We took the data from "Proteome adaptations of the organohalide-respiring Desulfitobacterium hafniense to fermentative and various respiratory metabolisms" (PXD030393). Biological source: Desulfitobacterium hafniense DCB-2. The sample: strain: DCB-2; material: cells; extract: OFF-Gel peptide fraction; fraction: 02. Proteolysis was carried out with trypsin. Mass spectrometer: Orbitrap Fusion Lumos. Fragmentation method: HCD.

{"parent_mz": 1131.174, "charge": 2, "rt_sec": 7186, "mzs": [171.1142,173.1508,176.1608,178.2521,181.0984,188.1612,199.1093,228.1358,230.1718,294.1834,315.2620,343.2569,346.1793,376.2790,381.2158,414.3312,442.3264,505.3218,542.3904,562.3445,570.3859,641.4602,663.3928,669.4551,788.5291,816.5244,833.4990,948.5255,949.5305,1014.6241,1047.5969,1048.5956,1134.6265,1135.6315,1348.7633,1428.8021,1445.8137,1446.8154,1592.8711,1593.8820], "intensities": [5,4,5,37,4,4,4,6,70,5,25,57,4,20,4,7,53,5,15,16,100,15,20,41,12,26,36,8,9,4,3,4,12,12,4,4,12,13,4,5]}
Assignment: (tmt)-LVQVFPTISVDGLTGEK(tmt) (confidence 0.99)
Chemical formula: C98[13C]8H175N21[15N]2O30; Calculated monoisotopic mass: 2260.3084 Da; Share of listed intensity explained: 90%; Cleavages seen: 15 of 16; Protein match: Extracellular ligand-binding receptor (Dhaf_4926, B8G0I4); Organism: Desulfitobacterium hafniense; Stretches of unproven order: G12-L13
Peak annotations:
376.2790	y1
505.3218	y2
562.3445	y3
663.3928	y4
833.4990	y6
948.5255	y7
1047.5969	y8
1134.6265	y9
1348.7633	y11
1445.8137	y12
343.2569	b1
442.3264	b2
570.3859	b3
669.4551	b4
816.5244	b5
1014.6241	b7
1428.8021	y12-17
315.2620	a1
414.3312	a2
542.3904	a3
641.4602	a4
788.5291	a5
171.1142	GL internal
181.0984	PT-18 internal
199.1093	PT internal
228.1358	VQ internal
346.1793	FPT internal
230.1718	intact tag
949.5305	y7 isotope
1048.5956	y8 isotope
1135.6315	y9 isotope
1446.8154	y12 isotope